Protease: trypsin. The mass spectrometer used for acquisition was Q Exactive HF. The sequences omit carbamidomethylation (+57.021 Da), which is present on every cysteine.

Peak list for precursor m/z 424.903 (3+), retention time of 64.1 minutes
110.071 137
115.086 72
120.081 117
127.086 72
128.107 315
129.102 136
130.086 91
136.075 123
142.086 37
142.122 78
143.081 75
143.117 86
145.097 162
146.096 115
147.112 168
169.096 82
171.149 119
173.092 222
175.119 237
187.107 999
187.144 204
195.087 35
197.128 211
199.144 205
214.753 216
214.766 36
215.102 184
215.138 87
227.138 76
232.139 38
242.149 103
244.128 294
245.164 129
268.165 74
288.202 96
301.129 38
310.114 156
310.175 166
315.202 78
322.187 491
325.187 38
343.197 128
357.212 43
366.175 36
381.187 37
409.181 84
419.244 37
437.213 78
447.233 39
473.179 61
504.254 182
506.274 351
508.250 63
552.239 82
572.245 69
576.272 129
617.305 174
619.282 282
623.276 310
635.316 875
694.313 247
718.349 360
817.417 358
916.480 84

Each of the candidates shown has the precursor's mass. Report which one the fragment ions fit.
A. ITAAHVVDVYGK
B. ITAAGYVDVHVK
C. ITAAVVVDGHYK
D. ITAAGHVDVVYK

Selected: C, ITAAVVVDGHYK. Matching b and y ions: 4 for A, 4 for B, 10 for C and 5 for D.

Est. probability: 0.99
Fragment ions: {"147.112": "y1", "310.175": "y2", "447.233": "y3", "504.254": "y4", "619.282": "y5", "718.349": "y6", "817.417": "y7", "916.480": "y8", "215.138": "b2", "357.212": "b4", "129.102": "y1-H2O", "130.086": "y1-NH3", "197.128": "b2-H2O", "268.165": "b3-H2O", "187.144": "a2", "242.149": "internal AAV", "244.128": "internal TAA", "310.114": "internal DGH", "343.197": "internal TAAV", "409.181": "internal VDGH", "473.179": "internal DGHY", "110.071": "Imm-H", "136.075": "Imm-Y"}